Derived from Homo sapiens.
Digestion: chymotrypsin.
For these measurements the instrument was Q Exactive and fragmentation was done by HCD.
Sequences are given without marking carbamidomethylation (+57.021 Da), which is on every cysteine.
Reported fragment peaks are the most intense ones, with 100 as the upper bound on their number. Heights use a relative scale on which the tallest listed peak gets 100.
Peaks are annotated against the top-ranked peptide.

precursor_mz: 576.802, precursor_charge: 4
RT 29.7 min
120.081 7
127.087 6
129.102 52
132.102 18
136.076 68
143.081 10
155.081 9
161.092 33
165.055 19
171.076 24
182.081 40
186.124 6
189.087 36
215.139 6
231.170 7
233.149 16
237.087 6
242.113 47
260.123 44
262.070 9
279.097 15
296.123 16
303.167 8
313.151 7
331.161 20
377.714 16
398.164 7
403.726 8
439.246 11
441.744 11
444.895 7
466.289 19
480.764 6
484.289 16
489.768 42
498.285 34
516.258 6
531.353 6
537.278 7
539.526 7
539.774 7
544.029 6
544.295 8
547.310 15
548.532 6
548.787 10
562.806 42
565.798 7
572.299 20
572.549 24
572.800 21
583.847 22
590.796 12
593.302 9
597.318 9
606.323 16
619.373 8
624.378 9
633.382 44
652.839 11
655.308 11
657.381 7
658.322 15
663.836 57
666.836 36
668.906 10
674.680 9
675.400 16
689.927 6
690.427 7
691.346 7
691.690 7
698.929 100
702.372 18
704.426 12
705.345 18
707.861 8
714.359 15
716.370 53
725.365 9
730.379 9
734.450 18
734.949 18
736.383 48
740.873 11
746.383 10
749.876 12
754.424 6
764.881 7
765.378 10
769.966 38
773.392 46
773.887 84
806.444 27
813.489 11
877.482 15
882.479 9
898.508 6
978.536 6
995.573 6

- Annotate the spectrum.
  a2 = 127.087, y1 = 132.102, b2 = 155.081, y2-H2O = 215.139, y2 = 233.149, b7^2 = 377.714, y7^2 = 403.726, y8^2 = 439.246, b9^2 = 441.744, y9-H2O^2 = 480.764, y9^2 = 489.768, b10^2 = 498.285, y5 = 547.310, b11^2 = 562.806, parent-H2O^4 = 572.299, parent-NH3^4 = 572.549, parent-NH3^4 M+1 = 572.800, y11^2 = 590.796, b12-H2O^2 = 597.318, b12^2 = 606.323, b13^2 = 663.836, y19^3 = 674.680, y6 = 675.400, b20^3 = 691.346, b14^2 = 714.359, y21^3 = 736.383, b15-H2O^2 = 740.873, b15^2 = 749.876, b7 = 754.424, y7 = 806.444, y8 = 877.482, b9 = 882.479, y9 = 978.536, b10 = 995.573

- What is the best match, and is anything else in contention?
  PGKLRSDAGLESDTAMKKGETL
Conf.: confident
Lower-ranked matches: none close

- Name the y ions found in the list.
  y1, y2, y5, y6, y7, y8, y9, y11, y19 and y21.

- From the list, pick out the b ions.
  b2, b7, b9, b10, b11, b12, b13, b14, b15 and b20.

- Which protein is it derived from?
  Nucleolar RNA helicase 2 (DDX21, Q9NR30), residues 2 to 23.

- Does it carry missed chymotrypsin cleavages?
  Yes: after L4 and L10 (2 in all).